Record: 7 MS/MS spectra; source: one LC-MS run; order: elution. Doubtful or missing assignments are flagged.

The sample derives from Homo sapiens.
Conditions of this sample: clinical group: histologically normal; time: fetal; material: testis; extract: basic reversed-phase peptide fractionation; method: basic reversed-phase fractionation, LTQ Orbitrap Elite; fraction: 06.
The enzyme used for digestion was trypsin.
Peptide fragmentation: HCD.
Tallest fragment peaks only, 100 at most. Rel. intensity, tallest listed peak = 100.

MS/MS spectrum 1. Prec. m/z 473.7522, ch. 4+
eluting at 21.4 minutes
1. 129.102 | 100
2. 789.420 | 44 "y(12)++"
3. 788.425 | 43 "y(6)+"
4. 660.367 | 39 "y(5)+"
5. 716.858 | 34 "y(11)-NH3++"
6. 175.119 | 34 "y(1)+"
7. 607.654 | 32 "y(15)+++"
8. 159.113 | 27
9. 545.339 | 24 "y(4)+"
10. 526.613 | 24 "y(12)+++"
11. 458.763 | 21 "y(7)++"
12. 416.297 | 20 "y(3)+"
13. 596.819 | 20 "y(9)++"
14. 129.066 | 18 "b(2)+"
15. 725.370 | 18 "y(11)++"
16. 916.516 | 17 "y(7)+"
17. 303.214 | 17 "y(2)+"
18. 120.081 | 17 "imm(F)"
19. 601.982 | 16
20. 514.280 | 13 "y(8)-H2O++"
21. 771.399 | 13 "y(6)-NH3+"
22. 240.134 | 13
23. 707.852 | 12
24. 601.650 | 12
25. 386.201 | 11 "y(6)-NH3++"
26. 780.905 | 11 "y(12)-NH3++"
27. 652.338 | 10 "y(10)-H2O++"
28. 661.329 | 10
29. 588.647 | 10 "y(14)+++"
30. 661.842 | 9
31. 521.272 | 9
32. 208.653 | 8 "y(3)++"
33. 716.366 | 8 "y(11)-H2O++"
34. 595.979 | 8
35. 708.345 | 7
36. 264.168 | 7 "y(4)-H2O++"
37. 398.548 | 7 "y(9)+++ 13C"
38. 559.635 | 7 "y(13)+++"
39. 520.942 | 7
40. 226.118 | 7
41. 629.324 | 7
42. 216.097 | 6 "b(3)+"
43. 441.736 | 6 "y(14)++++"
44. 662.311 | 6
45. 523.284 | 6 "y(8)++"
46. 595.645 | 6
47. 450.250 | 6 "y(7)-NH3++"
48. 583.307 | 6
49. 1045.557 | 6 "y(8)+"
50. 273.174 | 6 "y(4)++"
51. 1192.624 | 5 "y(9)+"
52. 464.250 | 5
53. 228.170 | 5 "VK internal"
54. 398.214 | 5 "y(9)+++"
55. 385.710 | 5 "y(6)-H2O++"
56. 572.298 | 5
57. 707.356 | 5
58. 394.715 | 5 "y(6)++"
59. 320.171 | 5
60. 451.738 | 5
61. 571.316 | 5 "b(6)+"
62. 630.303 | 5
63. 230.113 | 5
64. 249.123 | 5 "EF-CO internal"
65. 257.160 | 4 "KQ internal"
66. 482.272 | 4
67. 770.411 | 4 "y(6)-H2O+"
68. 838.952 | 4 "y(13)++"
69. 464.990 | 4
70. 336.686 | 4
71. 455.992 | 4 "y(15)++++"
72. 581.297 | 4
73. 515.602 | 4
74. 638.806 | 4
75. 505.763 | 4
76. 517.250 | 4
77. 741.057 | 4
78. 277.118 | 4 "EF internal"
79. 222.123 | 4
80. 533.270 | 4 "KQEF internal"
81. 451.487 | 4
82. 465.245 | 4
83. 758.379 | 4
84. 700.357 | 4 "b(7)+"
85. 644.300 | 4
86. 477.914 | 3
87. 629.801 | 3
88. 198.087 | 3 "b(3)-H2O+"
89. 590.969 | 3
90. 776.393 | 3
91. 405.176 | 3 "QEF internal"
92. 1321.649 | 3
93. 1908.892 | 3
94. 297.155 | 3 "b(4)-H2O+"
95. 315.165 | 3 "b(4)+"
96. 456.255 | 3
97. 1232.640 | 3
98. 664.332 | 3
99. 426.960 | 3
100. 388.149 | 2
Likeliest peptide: AGSVKQEFEKQDELKR
Est. probability: 99%
Neutral mass: 1890.980 Da
Order not shown by the fragments: none

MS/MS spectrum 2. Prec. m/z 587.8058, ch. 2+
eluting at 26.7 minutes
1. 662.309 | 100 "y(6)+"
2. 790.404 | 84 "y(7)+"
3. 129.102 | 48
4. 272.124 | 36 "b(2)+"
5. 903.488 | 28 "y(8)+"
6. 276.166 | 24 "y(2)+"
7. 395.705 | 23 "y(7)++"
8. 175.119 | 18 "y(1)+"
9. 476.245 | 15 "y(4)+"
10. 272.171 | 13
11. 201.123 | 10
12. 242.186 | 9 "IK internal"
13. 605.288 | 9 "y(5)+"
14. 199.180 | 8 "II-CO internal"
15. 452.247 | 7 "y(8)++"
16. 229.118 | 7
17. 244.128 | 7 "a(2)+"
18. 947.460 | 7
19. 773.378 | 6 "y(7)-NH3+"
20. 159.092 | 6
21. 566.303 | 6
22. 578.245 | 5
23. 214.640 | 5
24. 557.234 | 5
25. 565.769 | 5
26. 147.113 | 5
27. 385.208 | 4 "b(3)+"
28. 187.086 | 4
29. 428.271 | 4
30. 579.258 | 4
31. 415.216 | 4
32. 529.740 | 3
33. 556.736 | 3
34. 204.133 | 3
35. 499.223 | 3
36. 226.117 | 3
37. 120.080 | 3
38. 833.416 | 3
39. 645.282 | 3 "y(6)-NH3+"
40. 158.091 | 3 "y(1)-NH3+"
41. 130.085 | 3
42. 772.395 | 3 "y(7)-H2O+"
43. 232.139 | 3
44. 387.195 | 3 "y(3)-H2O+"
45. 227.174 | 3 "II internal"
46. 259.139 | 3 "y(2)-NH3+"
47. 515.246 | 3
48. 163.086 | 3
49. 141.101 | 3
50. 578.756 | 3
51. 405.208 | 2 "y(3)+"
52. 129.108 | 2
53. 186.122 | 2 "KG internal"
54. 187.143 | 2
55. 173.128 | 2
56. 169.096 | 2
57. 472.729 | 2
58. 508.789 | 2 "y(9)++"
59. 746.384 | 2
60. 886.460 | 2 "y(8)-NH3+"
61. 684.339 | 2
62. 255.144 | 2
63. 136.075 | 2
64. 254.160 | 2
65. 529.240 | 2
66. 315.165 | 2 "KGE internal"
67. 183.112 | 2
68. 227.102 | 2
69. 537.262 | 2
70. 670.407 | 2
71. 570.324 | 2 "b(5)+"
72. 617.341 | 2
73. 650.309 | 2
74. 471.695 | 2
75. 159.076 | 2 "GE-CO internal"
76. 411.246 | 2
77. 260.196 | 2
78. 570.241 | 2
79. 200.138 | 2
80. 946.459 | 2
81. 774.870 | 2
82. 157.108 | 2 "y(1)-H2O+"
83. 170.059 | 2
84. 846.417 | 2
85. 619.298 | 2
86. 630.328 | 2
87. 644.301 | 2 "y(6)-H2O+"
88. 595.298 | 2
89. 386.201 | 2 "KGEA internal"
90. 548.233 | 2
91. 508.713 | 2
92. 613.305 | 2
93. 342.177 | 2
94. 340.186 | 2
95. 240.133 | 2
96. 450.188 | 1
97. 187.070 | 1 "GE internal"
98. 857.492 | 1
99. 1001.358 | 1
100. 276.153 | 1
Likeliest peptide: (carb)-DIIKGEAETR
Est. probability: 99%
Neutral mass: 1173.597 Da
Order not shown by the fragments: none

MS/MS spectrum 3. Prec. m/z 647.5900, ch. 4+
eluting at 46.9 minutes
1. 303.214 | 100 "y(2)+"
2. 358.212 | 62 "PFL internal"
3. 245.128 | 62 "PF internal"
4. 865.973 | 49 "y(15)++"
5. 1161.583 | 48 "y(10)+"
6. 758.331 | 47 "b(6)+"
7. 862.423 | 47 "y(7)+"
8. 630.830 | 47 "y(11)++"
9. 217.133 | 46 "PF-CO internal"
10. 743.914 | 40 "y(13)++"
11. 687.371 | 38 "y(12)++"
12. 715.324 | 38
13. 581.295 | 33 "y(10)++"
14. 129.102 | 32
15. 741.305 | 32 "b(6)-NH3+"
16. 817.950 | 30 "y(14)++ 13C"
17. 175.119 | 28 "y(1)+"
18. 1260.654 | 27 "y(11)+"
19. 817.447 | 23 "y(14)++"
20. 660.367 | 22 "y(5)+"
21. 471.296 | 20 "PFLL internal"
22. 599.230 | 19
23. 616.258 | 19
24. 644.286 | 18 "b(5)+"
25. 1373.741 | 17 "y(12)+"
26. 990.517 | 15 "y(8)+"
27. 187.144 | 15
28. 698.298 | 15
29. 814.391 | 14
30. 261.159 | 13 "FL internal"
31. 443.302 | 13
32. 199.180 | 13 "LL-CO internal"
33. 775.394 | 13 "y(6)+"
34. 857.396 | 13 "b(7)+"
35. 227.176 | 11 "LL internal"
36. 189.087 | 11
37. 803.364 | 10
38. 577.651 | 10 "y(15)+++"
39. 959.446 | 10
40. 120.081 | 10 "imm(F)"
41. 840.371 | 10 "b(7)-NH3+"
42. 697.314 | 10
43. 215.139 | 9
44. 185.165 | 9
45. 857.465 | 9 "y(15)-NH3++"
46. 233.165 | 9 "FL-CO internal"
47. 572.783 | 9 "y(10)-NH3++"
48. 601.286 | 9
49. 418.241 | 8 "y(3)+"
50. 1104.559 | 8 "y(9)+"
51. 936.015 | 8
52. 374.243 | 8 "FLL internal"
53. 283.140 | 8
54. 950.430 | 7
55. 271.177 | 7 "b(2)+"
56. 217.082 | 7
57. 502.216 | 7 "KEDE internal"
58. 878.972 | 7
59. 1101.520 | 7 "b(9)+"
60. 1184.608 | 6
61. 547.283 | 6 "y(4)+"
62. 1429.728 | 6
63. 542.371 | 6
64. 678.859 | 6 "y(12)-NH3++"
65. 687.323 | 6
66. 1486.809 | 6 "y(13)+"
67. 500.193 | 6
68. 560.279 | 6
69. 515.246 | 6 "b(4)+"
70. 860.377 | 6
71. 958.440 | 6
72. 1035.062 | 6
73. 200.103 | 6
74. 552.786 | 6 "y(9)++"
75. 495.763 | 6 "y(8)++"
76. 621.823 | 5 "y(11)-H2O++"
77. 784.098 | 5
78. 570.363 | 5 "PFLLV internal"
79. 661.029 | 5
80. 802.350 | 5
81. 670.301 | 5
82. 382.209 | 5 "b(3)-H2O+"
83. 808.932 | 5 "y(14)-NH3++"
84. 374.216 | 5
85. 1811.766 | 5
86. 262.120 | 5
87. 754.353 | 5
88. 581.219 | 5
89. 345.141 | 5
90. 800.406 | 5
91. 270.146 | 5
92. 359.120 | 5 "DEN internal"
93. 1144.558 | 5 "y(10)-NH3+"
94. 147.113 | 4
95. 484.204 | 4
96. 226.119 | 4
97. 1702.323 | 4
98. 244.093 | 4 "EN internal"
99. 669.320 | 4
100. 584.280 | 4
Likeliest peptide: (carb)-VKEDENVPFLLVGNKSDLEDKR
Est. probability: 99%
Neutral mass: 2586.331 Da
Order not shown by the fragments: V1-K2, E3-D4

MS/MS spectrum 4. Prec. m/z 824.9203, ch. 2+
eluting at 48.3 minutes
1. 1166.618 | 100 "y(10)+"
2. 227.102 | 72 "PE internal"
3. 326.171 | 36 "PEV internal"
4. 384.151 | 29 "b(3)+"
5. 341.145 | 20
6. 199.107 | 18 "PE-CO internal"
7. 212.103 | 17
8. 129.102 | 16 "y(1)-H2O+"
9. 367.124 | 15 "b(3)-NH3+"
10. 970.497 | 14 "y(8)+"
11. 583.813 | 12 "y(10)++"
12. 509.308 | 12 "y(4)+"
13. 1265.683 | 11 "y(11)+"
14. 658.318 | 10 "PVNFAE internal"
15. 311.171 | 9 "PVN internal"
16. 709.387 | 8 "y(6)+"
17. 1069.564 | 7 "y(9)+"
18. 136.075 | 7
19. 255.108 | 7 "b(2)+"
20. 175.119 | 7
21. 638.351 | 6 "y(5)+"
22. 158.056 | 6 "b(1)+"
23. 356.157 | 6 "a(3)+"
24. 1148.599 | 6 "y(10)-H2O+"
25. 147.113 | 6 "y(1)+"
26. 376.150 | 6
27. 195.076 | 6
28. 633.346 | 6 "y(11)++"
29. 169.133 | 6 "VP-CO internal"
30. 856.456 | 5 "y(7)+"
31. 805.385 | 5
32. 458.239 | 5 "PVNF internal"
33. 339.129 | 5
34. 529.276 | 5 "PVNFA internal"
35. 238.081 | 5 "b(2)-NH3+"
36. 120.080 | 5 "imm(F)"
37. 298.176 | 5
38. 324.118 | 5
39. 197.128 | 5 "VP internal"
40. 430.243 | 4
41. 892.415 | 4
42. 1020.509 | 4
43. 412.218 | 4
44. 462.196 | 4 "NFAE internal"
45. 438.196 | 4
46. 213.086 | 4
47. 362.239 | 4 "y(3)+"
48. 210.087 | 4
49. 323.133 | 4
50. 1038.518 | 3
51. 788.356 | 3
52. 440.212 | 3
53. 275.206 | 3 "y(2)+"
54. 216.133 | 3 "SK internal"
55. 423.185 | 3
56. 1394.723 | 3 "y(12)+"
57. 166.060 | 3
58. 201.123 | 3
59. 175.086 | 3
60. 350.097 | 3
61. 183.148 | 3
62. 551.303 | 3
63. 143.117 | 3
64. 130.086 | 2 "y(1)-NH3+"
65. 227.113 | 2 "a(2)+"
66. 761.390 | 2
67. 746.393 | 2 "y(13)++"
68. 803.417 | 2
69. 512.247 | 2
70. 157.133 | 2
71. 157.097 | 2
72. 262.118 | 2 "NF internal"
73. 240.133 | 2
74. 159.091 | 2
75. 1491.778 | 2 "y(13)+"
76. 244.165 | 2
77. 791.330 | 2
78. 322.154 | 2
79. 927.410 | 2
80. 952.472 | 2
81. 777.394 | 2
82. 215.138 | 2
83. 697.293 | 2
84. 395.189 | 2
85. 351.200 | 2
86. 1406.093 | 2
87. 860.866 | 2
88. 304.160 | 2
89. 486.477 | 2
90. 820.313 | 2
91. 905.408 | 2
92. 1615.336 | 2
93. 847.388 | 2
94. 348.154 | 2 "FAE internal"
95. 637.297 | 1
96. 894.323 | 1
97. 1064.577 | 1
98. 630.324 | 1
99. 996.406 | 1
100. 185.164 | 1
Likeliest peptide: (carb)-NPEVPVNFAEFSKK
Est. probability: 99%
Neutral mass: 1647.826 Da
Order not shown by the fragments: none

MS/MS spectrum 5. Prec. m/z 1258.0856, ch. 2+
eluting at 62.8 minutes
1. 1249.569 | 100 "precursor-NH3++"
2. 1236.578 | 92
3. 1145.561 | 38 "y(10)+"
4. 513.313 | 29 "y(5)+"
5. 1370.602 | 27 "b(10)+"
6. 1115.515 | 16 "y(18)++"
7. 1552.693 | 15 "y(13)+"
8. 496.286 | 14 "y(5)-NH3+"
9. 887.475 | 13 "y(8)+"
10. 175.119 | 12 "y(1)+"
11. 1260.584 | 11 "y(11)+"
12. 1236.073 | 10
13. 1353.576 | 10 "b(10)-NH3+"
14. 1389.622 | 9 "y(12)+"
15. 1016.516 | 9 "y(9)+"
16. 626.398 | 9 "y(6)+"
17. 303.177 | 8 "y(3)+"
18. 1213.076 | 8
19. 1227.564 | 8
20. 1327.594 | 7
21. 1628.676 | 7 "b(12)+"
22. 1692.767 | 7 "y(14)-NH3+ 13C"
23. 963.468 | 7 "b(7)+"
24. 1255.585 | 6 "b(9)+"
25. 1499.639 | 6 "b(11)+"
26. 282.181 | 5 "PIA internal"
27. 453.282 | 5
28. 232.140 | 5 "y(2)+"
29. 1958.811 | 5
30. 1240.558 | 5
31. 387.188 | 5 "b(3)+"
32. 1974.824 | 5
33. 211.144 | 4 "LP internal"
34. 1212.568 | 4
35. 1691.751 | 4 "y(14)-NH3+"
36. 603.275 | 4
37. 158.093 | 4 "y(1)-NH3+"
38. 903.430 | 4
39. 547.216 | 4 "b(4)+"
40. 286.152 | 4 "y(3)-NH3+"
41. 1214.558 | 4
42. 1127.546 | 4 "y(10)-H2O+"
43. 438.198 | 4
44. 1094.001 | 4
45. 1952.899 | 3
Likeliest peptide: (carb)-LETC(cam)FLRYEDEEC(cam)TLPIAGR
Est. probability: 99%
Neutral mass: 2514.157 Da
Order not shown by the fragments: L1-E2, F5-R7, C13-T14, P16-I17

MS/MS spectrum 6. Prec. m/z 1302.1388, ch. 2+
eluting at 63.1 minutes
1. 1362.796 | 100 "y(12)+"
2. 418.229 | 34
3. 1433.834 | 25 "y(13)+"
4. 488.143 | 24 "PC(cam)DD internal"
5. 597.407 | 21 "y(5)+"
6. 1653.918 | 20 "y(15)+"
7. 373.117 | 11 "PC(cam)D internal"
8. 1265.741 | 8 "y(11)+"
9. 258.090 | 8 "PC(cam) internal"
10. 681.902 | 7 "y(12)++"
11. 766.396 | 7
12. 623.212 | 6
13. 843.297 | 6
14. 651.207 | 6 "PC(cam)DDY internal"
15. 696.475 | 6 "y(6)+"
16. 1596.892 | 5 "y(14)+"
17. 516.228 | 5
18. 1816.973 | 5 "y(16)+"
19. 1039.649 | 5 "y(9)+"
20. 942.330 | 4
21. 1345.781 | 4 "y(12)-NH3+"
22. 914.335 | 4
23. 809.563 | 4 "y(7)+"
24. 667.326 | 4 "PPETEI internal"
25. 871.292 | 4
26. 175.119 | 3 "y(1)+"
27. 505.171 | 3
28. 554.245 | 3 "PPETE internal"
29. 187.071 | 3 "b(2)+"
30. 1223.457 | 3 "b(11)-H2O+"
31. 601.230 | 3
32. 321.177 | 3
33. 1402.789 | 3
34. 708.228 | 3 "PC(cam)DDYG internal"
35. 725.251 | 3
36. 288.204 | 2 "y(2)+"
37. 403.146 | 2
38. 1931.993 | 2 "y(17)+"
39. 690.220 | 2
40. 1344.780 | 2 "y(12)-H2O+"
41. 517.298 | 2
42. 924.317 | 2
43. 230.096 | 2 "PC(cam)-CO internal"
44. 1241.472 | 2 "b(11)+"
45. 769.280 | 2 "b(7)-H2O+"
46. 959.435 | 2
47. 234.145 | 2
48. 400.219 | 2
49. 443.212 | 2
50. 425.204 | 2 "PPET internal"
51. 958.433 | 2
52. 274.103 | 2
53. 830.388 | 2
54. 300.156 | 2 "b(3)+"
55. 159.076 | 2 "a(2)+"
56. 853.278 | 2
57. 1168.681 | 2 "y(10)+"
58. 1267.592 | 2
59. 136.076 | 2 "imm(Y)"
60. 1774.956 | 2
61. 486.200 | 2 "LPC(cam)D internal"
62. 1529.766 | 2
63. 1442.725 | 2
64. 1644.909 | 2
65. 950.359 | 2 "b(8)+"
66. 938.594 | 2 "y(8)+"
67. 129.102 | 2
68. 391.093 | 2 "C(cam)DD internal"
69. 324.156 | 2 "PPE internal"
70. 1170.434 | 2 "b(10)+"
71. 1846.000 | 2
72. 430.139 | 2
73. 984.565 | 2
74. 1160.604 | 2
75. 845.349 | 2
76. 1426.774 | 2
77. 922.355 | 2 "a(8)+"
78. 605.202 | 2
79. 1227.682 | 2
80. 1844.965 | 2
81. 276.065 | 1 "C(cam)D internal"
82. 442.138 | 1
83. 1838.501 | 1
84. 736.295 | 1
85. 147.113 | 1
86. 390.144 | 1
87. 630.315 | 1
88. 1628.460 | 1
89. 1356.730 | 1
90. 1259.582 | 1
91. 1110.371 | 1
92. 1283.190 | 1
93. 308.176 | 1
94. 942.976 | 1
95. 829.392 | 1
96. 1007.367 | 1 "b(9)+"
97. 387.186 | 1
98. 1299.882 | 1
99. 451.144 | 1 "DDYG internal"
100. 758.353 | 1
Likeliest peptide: GELPC(cam)DDYGYAPPETEIVPLVLR
Est. probability: 99%
Neutral mass: 2602.263 Da
Order not shown by the fragments: G1-E2, P4-D6, P19-V21

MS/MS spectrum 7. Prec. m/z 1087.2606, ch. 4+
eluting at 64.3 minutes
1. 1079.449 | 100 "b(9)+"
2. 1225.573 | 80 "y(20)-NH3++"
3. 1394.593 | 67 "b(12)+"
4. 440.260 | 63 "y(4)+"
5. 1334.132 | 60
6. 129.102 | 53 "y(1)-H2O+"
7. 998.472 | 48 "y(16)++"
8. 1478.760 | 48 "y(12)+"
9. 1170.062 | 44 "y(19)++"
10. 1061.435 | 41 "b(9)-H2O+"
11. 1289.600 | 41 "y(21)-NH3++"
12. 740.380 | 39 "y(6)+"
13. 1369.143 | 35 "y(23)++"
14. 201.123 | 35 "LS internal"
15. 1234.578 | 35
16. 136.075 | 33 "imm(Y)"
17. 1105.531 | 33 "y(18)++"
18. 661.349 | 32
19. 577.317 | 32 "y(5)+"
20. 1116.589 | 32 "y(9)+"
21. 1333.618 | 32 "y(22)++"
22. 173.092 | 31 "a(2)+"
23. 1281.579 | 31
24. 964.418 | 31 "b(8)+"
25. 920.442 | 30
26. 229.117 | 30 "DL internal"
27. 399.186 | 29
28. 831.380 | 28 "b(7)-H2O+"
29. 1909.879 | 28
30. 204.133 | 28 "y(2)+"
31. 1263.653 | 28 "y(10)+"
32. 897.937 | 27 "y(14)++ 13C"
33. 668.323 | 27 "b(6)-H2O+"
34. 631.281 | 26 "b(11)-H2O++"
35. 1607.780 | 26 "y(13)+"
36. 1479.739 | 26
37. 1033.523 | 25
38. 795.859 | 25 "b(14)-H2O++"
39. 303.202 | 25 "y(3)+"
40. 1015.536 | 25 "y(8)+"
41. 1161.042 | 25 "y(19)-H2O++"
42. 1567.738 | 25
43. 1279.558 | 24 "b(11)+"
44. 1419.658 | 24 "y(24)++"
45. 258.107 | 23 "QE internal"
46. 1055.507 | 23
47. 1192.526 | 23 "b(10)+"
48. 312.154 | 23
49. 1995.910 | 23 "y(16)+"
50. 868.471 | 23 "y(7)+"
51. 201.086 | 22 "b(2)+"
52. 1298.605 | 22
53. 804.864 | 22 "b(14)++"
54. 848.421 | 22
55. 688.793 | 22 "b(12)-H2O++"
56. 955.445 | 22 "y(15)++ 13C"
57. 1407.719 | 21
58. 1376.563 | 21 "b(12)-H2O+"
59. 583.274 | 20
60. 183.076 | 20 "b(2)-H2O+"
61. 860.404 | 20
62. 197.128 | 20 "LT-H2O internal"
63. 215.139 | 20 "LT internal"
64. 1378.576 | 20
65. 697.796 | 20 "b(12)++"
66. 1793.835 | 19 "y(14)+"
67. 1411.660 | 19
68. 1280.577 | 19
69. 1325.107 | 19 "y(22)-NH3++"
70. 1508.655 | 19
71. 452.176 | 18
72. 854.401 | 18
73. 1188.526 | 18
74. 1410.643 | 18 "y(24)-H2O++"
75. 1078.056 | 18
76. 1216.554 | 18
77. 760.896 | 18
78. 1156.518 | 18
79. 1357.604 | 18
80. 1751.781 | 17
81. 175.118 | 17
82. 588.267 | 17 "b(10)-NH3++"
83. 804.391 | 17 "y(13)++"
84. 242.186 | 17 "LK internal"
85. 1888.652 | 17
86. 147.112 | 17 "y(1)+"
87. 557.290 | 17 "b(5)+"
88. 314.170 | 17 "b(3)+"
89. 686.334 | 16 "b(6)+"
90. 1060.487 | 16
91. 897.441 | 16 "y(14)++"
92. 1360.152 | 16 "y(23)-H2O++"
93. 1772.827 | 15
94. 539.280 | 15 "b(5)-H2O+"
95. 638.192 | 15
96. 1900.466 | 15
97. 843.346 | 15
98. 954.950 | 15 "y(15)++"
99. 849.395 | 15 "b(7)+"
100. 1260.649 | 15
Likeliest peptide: EALKDEYDDLSDLTAAQQETLSDWESQFTFKYHHVGK picked at isotope +1
Est. probability: 75%
Next best: EALKDEYDDLSDLTAAQQ(deam)ETLSDWESQFTFKYHHVGK [10%]
Neutral mass: 4345.013 Da (M+1 peak)